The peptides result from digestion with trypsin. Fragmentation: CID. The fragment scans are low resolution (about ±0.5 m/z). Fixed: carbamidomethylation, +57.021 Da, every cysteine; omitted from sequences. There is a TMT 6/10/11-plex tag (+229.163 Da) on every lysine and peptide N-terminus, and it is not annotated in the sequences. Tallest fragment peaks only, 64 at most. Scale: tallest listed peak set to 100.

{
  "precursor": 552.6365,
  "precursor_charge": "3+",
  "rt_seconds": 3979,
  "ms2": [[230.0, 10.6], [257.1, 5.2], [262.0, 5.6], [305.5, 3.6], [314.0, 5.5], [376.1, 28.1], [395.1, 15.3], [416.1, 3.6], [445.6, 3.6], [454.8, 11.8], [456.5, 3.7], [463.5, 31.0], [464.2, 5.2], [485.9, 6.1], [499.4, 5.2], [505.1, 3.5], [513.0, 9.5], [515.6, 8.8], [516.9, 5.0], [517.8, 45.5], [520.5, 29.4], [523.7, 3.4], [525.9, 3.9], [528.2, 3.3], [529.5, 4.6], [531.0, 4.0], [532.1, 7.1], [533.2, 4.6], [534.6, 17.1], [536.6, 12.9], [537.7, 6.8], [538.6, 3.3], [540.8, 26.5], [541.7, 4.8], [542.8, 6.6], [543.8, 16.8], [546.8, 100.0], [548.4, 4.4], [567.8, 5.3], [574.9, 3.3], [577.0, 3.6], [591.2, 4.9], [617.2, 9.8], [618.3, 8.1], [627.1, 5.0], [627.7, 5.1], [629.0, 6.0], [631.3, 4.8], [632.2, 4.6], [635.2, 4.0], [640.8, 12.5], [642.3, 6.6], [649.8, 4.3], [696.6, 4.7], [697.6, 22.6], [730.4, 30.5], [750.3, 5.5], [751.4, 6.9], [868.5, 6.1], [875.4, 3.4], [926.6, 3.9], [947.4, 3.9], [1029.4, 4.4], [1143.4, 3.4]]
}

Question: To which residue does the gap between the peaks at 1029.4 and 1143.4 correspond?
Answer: The separation is 114.0, consistent with asparagine (N) at residue mass 114.0.

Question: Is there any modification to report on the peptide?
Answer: Nope.

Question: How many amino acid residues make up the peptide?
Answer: It contains 10 residues.

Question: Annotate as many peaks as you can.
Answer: y1 +K = 376.1, y6²⁺ = 463.5, y7²⁺ +L = 520.5, b1 +W = 416.1, b3 +NS = 617.2, b4 +L = 730.4, b7 +PSD = 1029.4, b7²⁺ = 515.6, b8 +N = 1143.4, b9²⁺ +H = 640.8, y6-H2O²⁺ = 454.8, y2 or b2-NH3 = 513.0, precursor-H2O³⁺ = 546.8

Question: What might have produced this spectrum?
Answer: WNSLPSDNHK
Certainty: 0.95

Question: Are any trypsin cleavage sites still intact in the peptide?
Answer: No, none.